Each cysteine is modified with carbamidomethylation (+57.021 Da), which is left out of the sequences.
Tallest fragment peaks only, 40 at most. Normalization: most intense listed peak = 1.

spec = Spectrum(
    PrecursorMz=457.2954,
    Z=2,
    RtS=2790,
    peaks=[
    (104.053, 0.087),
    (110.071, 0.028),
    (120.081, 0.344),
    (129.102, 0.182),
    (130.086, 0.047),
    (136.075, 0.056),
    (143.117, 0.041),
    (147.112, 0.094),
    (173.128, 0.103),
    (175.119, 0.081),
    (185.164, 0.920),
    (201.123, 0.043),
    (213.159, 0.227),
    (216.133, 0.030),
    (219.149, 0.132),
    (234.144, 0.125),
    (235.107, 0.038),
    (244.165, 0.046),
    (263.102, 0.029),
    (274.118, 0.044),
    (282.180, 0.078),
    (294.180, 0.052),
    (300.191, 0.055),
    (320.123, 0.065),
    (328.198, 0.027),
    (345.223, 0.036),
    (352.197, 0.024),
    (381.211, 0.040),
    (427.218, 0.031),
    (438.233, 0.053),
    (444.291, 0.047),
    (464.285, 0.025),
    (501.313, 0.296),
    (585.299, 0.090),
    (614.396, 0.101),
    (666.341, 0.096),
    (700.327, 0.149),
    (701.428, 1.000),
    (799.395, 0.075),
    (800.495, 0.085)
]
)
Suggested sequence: LVSIGVGLR (99%)
Calculated monoisotopic mass: 912.5757 Da; Error: +0.7 ppm; Bond coverage: 7 of 8; Residues whose order the peaks leave open: G7-L8
Fragment annotation: 173.128 SI-CO internal, 175.119 y1+, 185.164 a2+, 201.123 SI internal, 213.159 b2+, 282.180 b3-H2O+, 300.191 b3+, 328.198 y3-NH3+, 345.223 y3+, 444.291 y4+, 501.313 y5+, 614.396 y6+, 701.428 y7+, 800.495 y8+

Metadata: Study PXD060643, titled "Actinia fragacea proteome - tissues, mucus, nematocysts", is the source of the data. The sample derives from Actinia fragacea. Experimental condition: material: nematocysts; extract: SDT buffer protein extract, trypsin digest. Proteins were proteolysed with trypsin. MS/MS acquired on Q Exactive HF.